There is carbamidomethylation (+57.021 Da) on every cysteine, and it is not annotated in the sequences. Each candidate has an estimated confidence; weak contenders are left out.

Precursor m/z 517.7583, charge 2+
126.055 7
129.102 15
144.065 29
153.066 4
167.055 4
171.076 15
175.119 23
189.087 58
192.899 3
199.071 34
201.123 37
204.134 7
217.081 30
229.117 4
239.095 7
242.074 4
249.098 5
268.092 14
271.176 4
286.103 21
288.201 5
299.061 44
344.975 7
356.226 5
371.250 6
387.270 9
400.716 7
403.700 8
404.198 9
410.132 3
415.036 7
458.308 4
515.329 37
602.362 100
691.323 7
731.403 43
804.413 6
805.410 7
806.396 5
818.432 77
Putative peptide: DTSESGAVIR
Probability: 99%
Theoretical neutral mass: 1033.5040 Da
Explained intensity: 63%
Backbone bonds with an ion: 8 of 9
Protein match: Zinc finger protein 169 (ZNF169, Q14929)
Position in protein: 205-214
Observed mass: 1033.502 Da
Annotated peaks: 175.12 -> y1, 288.20 -> y2, 387.27 -> y3, 458.31 -> y4, 515.33 -> y5, 602.36 -> y6, 731.40 -> y7, 818.43 -> y8, 217.08 -> b2, 271.18 -> y2-NH3, 400.72 -> y8-H2O^2+, 199.07 -> b2-H2O, 286.10 -> b3-H2O, 189.09 -> a2

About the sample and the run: Derived from Homo sapiens. How were the ions fragmented? By HCD.